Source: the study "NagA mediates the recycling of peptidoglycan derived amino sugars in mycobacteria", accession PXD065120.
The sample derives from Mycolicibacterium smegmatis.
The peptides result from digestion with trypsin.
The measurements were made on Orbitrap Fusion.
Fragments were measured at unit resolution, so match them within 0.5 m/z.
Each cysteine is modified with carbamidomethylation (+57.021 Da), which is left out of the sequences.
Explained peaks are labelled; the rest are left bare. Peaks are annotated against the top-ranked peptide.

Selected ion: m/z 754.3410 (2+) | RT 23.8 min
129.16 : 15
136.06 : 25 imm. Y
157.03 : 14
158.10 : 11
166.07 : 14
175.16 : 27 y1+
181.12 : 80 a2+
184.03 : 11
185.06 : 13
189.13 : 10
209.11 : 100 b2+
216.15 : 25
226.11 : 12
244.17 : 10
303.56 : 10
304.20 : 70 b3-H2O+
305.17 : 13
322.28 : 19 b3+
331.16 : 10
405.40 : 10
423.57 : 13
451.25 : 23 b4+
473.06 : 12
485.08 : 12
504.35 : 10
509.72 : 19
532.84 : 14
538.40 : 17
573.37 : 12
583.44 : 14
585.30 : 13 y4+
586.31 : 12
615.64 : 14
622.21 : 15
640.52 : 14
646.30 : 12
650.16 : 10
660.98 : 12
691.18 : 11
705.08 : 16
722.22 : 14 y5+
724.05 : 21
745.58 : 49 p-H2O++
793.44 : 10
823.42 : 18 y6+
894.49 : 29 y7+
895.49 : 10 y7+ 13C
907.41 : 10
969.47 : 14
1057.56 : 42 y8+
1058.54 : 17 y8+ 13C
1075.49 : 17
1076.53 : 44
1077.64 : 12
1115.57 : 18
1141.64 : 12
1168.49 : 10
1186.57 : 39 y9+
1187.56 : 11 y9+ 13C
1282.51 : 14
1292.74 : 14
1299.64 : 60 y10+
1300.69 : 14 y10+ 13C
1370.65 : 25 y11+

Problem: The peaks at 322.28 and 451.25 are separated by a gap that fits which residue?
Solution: The residue matching the gap of 128.97 is glutamate (E), residue mass 129.04.

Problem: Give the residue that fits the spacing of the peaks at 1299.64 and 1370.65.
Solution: gap=71.01; residue=alanine (A); residue mass=71.04

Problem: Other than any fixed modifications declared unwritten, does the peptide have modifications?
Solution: No modifications to list.

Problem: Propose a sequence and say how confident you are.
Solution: HALEYATHSYCR
ID confidence: confident, 99%
Not ruled out: n/a

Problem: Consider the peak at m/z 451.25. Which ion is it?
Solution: mz=451.25; ion=b4+; description=the first 4 residues (HALE), charge 1+

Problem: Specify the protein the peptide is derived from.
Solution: Secreted chorismate mutase (MSMEG_2111, A0QU81), residues 170 to 181.

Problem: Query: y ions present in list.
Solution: y1, y4, y5, y6, y7, y8, y9, y10 and y11.

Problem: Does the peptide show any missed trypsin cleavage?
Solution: Count: 0.